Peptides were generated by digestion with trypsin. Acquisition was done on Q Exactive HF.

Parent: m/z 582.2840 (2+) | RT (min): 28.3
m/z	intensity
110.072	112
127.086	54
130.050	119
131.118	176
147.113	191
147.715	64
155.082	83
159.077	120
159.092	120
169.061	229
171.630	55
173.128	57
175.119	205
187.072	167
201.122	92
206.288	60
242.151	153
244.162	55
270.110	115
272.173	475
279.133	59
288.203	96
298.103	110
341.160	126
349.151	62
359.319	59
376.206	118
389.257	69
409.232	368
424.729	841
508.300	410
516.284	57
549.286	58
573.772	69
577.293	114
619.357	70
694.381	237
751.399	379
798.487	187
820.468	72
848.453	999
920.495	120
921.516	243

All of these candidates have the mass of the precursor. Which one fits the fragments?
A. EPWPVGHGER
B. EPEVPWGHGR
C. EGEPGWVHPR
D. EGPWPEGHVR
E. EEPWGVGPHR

C fits best.

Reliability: 99%
Assigned peaks: immonium H 110.072; int PG-28 127.086; int PG 155.082; a2 159.077; immonium W 159.092; b2-18 169.061; y1 175.119; b2 187.072; y2 272.173; b3-18 298.103; int PGW 341.160; y6^2 376.206; y3 409.232; y7^2 424.729; y4 508.300; prec-17^2 573.772; int PGWVH 577.293; y5 694.381; y6 751.399; y7 848.453